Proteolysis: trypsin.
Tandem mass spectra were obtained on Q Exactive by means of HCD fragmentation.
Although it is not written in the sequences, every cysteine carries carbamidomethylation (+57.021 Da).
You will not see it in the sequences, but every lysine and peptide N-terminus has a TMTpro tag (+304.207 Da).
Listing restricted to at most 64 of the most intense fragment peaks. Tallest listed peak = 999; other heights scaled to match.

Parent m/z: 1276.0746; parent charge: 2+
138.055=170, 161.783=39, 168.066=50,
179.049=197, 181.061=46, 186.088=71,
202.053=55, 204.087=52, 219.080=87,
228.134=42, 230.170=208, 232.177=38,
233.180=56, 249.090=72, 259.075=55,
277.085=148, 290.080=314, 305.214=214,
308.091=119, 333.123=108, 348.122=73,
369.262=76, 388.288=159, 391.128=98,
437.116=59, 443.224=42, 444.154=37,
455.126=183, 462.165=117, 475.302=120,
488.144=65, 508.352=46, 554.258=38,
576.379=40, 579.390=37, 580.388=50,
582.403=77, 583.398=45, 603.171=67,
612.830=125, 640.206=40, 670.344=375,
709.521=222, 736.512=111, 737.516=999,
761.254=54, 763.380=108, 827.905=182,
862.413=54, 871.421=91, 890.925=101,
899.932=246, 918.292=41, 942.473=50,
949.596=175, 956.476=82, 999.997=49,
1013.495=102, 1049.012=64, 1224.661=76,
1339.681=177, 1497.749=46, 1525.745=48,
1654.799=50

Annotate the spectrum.
179.049 = y1 +C | 308.091 = y2 +E | 455.126 = y3 +M(ox) | 640.206 = y5 +NA | 737.516 = b1 +K | 949.596 = b3 +PD | 1224.661 = b5 +CD | 1339.681 = b6 +D | 1654.799 = b8 +WE | 827.905 = b8^2 | 871.421 = b9^2 +S | 899.932 = b10^2 +G | 956.476 = b11^2 +L | 1013.495 = b12^2 +N | 1049.012 = b13^2 +A | 290.080 = y2-H2O | 391.128 = y3-CH4SO | 437.116 = y3-H2O | 462.165 = y4-CH4SO | 862.413 = b9-H2O^2 | 890.925 = b10-H2O^2 | 709.521 = a1 | 186.088 = internal NA | 219.080 = internal AM(ox) | 228.134 = internal LN | 249.090 = internal M(ox)E-CO | 259.075 = internal M(ox)E-H2O | 277.085 = internal M(ox)E | 333.123 = internal NAM(ox) | 348.122 = internal AM(ox)E | 488.144 = internal PDCD | 603.171 = internal PDCDD | 305.214 = intact tag

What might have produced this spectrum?
KPDCDDWESGLNAM(ox)EC (confidence 0.99)